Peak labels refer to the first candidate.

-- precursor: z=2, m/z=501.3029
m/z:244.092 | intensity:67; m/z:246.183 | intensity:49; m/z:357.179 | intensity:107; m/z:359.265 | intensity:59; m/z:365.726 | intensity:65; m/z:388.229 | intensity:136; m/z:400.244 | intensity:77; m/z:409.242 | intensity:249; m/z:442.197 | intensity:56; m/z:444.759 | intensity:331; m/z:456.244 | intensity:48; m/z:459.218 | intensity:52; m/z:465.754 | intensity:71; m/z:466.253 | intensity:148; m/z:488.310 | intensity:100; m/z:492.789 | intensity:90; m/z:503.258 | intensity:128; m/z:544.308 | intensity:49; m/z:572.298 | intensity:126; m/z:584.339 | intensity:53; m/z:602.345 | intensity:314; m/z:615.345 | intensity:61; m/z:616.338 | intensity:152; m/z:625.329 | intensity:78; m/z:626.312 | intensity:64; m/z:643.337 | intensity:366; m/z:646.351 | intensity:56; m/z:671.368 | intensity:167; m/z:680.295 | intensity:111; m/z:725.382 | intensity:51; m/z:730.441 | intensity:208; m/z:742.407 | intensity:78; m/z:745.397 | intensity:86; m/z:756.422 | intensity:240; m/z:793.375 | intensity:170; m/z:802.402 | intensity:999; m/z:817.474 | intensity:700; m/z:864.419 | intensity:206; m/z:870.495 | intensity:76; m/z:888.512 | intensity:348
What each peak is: 244.092 [internal NE]; 246.183 [y2]; 357.179 [internal NEI]; 359.265 [y3]; 365.726 [y6^2]; 409.242 [y7^2]; 444.759 [y8^2]; 456.244 [internal NEIV]; 459.218 [internal SKNE]; 488.310 [y4]; 492.789 [prec-NH3^2]; 584.339 [y5-H2O]; 602.345 [y5]; 615.345 [a6]; 625.329 [b6-H2O]; 626.312 [b6-NH3]; 643.337 [b6]; 730.441 [y6]; 756.422 [b7]; 817.474 [y7]; 870.495 [y8-H2O]; 888.512 [y8]
Proposed peptides:
1. LASKNEIVK (confident, 99%)
PTMs: none; Chemical formula: C44H80N12O14; Calculated mass: 1000.5917 Da; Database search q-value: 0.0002; Protein match: Large ribosomal subunit protein uL15 (rplO, A0A1G5J7W1); Location: 106-114; Precursor neutral mass: 1000.591 Da; Stretches of unproven order: V8-K9

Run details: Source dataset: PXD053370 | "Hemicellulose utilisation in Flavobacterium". Sample origin: Flavobacterium sp. F52. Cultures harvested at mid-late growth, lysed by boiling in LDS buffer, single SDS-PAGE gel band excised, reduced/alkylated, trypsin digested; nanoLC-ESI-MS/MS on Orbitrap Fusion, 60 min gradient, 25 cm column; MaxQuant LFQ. Recorded for this sample: strain: DSM2064 (UW101); material: whole cells; medium: minimal A medium with xyloglucan. Protein digestion was performed with trypsin. Spectra from Orbitrap Fusion.